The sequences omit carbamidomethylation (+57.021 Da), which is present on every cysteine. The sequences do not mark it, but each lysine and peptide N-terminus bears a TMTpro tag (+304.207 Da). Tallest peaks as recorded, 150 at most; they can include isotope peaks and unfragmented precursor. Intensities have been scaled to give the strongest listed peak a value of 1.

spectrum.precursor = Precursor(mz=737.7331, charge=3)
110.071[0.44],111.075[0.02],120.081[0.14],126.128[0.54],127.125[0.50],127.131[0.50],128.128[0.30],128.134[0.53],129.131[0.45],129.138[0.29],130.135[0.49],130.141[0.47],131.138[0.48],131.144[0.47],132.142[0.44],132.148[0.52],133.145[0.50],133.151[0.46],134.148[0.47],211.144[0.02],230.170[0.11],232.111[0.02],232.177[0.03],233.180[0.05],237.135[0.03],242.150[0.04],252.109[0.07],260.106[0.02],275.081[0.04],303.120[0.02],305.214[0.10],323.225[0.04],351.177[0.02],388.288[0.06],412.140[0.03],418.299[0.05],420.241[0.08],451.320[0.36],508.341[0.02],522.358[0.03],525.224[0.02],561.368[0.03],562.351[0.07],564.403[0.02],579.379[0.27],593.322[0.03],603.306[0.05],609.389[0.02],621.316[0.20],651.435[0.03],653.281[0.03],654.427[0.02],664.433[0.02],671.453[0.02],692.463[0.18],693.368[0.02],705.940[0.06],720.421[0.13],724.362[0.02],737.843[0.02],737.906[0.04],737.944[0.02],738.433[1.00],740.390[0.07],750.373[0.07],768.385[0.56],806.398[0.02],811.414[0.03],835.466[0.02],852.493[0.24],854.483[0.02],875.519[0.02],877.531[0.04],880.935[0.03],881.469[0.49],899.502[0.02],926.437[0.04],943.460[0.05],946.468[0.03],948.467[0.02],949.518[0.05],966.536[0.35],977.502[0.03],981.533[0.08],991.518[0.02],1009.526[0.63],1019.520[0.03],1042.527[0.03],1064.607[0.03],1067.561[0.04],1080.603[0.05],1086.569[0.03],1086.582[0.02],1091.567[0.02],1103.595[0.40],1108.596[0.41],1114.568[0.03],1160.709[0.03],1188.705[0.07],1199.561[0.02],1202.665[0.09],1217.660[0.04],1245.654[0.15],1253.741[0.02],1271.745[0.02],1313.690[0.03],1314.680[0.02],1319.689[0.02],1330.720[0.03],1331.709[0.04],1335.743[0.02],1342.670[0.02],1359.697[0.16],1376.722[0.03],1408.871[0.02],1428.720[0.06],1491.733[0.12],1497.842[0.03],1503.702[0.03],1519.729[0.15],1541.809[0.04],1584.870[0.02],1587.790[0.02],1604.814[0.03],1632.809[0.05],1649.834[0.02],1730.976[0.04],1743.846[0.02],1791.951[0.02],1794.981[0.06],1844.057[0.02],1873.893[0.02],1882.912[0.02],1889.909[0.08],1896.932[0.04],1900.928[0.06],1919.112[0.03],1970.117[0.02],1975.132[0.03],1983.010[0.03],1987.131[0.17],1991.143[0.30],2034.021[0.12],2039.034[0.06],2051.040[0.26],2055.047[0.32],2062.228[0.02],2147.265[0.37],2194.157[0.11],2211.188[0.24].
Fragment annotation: 451.320 -> y(1) +K | 579.379 -> y(2) +Q | 692.463 -> y(3) +I | 852.493 -> y(4) +C | 966.536 -> y(5) +N | 1103.595 -> y(6) +H | 1202.665 -> y(7) +V | 1330.720 -> y(8) +Q | 1791.951 -> y(12) | 420.241 -> b(1) +D | 621.316 -> b(3) +NS | 768.385 -> b(4) +F | 881.469 -> b(5) +L | 1009.526 -> b(6) +Q | 1108.596 -> b(7) +V | 1245.654 -> b(8) +H | 1359.697 -> b(9) +N | 1519.729 -> b(10) +C | 1632.809 -> b(11) +I | 880.935 -> b(12)^2 +Q | 561.368 -> y(2)-H2O | 562.351 -> y(2)-NH3 | 835.466 -> y(4)-NH3 | 949.518 -> y(5)-NH3 | 1086.569 -> y(6)-NH3 | 1313.690 -> y(8)-NH3 | 603.306 -> b(3)-H2O | 750.373 -> b(4)-H2O | 991.518 -> b(6)-H2O | 1091.567 -> b(7)-NH3 | 1342.670 -> b(9)-NH3 | 1743.846 -> b(12)-NH3 | 593.322 -> a(3) | 740.390 -> a(4) | 981.533 -> a(6) | 1080.603 -> a(7) | 1217.660 -> a(8) | 1331.709 -> a(9) | 1491.733 -> a(10) | 1604.814 -> a(11) | 2211.188 -> p | 237.135 -> internal-VH | 242.150 -> internal-LQ | 252.109 -> internal-HN | 275.081 -> internal-NC | 351.177 -> internal-VHN | 412.140 -> internal-HNC | 525.224 -> internal-HNCI | 110.071 -> imm. H | 120.081 -> imm. F | 305.214 -> intact tag | 126.128 -> reporter ion | 127.125 -> reporter ion | 127.131 -> reporter ion | 128.128 -> reporter ion | 128.134 -> reporter ion | 129.131 -> reporter ion | 129.138 -> reporter ion | 130.135 -> reporter ion | 130.141 -> reporter ion | 131.138 -> reporter ion | 131.144 -> reporter ion | 132.142 -> reporter ion | 132.148 -> reporter ion | 133.145 -> reporter ion | 133.151 -> reporter ion | 134.148 -> reporter ion | 111.075 -> imm. H+i
ID: DNSFLQVHNCIQK
Est. probability: 0.99
PTMs: only the fixed ones
Molecular formula: C84[13C]14H157N23[15N]4O28S
Theoretical neutral mass: 2210.1763 Da
Bonds covered: 11 of 12
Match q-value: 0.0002
Neutral mass: 2210.177 Da
Stretches of unproven order: N2-S3
Looks chimeric with: LPRPPPPEM[Oxidation]PESLK, charge 3, m/z 738.09; its peaks: 564.403 -> y(2) | 651.435 -> y(3) | 671.453 -> b(3) | 877.531 -> y(5) | 1188.705 -> b(8) | 1335.743 -> b(9) | 1794.981 -> y(13)

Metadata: Sample source (organism): Rattus norvegicus. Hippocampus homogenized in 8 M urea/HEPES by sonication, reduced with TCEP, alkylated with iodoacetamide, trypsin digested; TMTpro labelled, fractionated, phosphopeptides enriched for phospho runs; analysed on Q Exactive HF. Protein digestion was performed with trypsin. Instrument of acquisition: Q Exactive HF.